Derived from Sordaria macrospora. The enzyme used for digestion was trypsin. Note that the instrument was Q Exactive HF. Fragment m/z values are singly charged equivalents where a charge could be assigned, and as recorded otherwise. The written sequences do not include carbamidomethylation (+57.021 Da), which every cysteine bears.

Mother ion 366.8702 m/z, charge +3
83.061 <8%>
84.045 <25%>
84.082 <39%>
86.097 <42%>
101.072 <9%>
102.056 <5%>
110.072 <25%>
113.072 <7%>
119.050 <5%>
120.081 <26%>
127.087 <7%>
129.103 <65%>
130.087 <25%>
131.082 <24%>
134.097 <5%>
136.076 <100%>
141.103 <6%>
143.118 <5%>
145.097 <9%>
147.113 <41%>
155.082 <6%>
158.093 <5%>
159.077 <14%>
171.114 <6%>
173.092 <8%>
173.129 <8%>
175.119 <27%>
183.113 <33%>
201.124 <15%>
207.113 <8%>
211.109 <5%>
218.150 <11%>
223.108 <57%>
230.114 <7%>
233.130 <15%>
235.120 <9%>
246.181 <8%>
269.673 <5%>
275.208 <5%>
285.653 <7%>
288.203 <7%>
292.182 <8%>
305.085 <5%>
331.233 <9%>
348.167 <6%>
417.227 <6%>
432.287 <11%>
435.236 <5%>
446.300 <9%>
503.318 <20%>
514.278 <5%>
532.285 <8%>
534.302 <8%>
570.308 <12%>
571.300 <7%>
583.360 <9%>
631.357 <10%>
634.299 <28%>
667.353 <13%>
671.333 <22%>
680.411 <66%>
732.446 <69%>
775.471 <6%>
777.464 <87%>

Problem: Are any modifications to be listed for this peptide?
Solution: No modifications to list.

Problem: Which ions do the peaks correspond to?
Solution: 147.113 y1, 246.181 y2, 173.129 y3 2+, 446.300 y4, 583.360 y5, 292.182 y5 2+, 680.411 y6, 777.464 y7, 514.278 y9 2+, 159.077 b2, 129.103 y1-H2O, 130.087 y1-NH3, 131.082 a2, 435.236 internal PHTV, 532.285 internal PPHTV, 534.302 internal PHTVV, 631.357 internal PPHTVV, 84.082 imm K-NH3, 110.072 imm H, 136.076 imm Y

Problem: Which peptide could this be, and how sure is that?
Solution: ASYPPHTVVK 99%